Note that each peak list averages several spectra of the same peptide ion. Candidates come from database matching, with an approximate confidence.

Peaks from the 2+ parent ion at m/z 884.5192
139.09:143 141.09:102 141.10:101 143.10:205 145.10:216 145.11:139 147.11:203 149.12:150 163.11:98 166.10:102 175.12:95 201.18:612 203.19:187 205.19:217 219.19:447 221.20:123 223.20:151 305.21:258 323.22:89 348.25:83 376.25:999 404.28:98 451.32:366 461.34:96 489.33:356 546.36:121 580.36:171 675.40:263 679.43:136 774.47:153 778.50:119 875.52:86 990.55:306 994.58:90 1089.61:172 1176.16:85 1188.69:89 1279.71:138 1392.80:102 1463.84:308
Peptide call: (itraq8)-AIGEVTDVVEK(itraq8) (confidence 0.99)
Formula: C64[13C]14H134N18[15N]2O25 | Protein match: Histidine--tRNA ligase (hisS, P60906)
Annotation: 451.32 [y1], 580.36 [y2], 679.43 [y3], 778.50 [y4], 994.58 [y6], 1279.71 [y9], 1392.80 [y10], 376.25 [b1], 489.33 [b2], 546.36 [b3], 675.40 [b4], 774.47 [b5], 875.52 [b6], 990.55 [b7], 1089.61 [b8], 1188.69 [b9], 348.25 [a1], 461.34 [a2], 305.21 [tag ion]

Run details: The sample is from Escherichia coli. Precursors were fragmented using HCD.